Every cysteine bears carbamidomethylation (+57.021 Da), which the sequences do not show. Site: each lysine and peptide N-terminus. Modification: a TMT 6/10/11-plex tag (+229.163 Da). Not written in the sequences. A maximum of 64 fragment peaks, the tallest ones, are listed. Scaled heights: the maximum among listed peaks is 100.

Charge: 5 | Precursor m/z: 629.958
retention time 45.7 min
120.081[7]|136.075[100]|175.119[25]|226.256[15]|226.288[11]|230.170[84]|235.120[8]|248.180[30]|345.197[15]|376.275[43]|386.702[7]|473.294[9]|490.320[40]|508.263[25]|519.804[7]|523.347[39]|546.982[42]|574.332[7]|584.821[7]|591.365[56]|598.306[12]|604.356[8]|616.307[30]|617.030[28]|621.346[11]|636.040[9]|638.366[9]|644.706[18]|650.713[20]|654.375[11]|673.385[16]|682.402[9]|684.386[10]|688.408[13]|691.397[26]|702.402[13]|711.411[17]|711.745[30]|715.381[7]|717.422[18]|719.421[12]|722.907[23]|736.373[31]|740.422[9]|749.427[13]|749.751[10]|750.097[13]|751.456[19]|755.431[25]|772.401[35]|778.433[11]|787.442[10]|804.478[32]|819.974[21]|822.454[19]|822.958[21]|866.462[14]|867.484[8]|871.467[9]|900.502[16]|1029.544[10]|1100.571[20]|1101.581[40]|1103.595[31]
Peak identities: {"y1": 376.275, "y2": 490.320, "y3": 591.365, "y4": 719.421, "b3": 604.356, "b4": 691.397, "b5": 804.478, "b7^2+": 519.804, "b10^2+": 819.974, "b10^3+": 546.982, "b12^3+": 617.030, "b13^3+": 650.713, "b14^3+": 688.408, "b15^3+": 717.422, "b16^3+": 755.431, "y2-17": 473.294, "y3-17": 574.332, "y4-17": 702.402, "b4-18": 673.385, "b5-17": 787.442, "int(PH)": 235.120, "imm(F)": 120.081, "imm(Y)": 136.075, "whole tag": 230.170}
Matches: {"VFQSLPHENKPLTLSNYQTNK": "firm"}
Theoretical neutral mass: 3144.7540 Da
Cleavages seen: 14 of 20
Protein match: Cystatin-B (CSTB, P04080)
Measured neutral mass: 3144.754 Da

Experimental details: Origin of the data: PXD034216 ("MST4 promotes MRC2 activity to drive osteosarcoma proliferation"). Origin (species): Homo sapiens. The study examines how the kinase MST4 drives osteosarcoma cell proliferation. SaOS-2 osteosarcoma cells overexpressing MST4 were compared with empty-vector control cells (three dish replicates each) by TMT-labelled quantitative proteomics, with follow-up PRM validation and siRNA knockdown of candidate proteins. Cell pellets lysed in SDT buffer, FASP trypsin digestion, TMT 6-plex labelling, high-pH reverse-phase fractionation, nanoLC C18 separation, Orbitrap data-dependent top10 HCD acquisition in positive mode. Conditions of this sample: strain: SaOS-2; material: osteosarcoma cells; tmt mix: MST4 overexpression and empty vector control, three replicates each. Cleavage enzyme: trypsin. Instrument: Orbitrap Fusion, HCD.